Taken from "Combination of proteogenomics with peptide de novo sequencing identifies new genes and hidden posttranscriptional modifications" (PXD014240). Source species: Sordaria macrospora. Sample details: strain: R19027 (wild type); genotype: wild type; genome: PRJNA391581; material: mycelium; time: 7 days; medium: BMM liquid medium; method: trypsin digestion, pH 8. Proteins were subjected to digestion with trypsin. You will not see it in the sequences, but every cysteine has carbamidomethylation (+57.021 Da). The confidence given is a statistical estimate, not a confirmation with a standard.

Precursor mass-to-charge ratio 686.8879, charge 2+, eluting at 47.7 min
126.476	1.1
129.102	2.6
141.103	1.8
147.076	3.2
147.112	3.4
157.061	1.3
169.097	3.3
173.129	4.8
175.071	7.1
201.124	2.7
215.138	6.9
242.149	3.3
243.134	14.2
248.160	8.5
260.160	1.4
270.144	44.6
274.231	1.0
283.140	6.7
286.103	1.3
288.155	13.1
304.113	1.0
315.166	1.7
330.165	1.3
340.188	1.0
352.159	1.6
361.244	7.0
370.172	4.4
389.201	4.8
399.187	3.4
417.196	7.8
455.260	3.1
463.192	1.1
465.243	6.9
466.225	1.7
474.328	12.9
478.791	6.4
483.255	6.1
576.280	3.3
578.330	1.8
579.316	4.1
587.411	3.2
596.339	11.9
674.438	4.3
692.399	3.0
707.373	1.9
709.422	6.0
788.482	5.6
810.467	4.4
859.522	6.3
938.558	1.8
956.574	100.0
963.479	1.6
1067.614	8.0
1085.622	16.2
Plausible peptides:
1. SSIEPANSIILTK [almost certain]
PTMs: none; Chemical formula: C60H105N15O21; Calculated monoisotopic mass: 1371.7609 Da; Bonds covered: 11 of 12; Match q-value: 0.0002; Protein: Peptidase M20 dimerisation domain-containing protein (SMACR_08404, A0A8S8ZI54); Location: 470-482; Organism: Sordaria macrospora; Precursor neutral mass: 1371.761 Da
Annotation:
y1-H2O+ 129.102
internal-PA-CO 141.103
a2+ 147.076
y1+ 147.112
b2-H2O+ 157.061
internal-PA 169.097
internal-SI-CO 173.129
b2+ 175.071
internal-SI 201.124
internal-LT 215.138
internal-IE 243.134
y2+ 248.160
a3+ 260.160
b3-H2O+ 270.144
internal-PAN 283.140
b3+ 288.155
internal-NSI 315.166
internal-SIE 330.165
internal-IEP 340.188
y3+ 361.244
internal-PANS 370.172
a4+ 389.201
b4-H2O+ 399.187
b4+ 417.196
y4+ 474.328
y9++ 478.791
internal-PANSI 483.255
y5+ 587.411
internal-PANSII 596.339
y6+ 674.438
y7+ 788.482
y8+ 859.522
y9-H2O+ 938.558
y9+ 956.574
y10-H2O+ 1067.614
y10+ 1085.622